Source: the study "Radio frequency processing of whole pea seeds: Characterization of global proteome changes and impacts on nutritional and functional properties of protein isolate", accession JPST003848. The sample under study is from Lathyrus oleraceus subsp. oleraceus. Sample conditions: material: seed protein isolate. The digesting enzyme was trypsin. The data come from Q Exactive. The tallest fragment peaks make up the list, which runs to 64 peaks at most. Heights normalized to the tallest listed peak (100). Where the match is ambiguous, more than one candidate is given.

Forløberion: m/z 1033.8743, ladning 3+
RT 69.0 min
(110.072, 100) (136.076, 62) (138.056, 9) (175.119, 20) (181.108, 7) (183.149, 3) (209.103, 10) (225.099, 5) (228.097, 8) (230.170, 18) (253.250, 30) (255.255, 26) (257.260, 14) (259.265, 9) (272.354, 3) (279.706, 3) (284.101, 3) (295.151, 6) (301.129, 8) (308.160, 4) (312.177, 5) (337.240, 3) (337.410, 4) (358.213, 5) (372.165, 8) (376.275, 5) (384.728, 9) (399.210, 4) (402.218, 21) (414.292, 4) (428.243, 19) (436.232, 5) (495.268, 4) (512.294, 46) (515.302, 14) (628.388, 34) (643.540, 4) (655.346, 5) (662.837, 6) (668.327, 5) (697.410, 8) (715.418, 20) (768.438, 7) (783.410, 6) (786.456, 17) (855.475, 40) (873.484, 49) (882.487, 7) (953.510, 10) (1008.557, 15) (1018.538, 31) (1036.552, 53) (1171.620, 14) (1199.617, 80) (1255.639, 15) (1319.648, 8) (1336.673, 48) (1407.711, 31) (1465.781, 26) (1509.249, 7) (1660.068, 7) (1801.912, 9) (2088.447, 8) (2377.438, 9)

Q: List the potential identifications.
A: (tmt)-GDLLSASYYHAINPLSNTAVGVDISHR
Match confidence: confident, 99%

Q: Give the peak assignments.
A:
110.072  H immonium
136.076  Y immonium
175.119  y1
181.108  internal HA-28
209.103  internal HA
225.099  internal SH
230.170  intact tag
295.151  y2-17
301.129  internal YH
312.177  y2
372.165  internal YHA
399.210  y3
402.218  b2
436.232  internal HAIN
495.268  y4-17
512.294  y4
515.302  b3
628.388  b4
697.410  b5-18
715.418  b5
768.438  b6-18
783.410  y7
786.456  b6
855.475  b7-18
873.484  b7
882.487  y8
953.510  y9
1008.557  a8
1018.538  b8-18
1036.552  b8
1171.620  a9
1199.617  b9
1255.639  y12
1336.673  b10
1407.711  b11
1465.781  y14

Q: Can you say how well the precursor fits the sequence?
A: The m/z calculates to 1033.8735, so the error is +0.7 ppm.

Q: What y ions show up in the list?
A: y1, y2, y3, y4, y7, y8, y9, y12 and y14.

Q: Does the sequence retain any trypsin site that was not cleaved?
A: None were missed.

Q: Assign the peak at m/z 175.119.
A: That peak, m/z 175.119, is y1: the last residue (R), charge 1+.